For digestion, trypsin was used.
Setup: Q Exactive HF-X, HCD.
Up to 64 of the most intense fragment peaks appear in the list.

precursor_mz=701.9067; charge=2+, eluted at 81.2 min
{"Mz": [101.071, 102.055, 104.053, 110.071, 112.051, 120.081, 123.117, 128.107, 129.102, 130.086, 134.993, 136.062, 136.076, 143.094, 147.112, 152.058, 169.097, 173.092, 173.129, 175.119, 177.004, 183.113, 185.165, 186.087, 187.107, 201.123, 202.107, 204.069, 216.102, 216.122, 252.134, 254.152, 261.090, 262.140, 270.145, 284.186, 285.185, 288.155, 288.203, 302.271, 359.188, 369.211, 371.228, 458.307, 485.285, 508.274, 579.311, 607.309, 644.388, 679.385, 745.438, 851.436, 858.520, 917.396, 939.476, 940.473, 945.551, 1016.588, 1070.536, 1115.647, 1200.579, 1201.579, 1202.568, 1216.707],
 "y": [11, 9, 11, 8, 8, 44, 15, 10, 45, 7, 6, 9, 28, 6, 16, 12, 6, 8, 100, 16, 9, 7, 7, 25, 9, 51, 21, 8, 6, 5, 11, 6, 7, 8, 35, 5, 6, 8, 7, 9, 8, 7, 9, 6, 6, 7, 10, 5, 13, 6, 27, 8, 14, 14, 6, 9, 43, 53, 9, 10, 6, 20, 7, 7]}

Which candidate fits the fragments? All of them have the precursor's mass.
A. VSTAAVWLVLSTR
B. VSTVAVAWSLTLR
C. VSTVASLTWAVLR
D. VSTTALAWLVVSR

Candidate C. The counts of b and y ions that match are 6 for A, 8 for B, 12 for C and 5 for D.

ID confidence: 99%
Fragment matches: {"y(1)": 175.119, "y(2)": 288.203, "y(4)": 458.307, "y(5)": 644.388, "y(6)": 745.438, "y(7)": 858.520, "y(8)": 945.551, "y(9)": 1016.588, "y(10)": 1115.647, "y(11)": 1216.707, "b(2)": 187.107, "b(3)": 288.155, "b(2)-H2O": 169.097, "b(3)-H2O": 270.145, "b(4)-H2O": 369.211, "internal VASL": 371.228}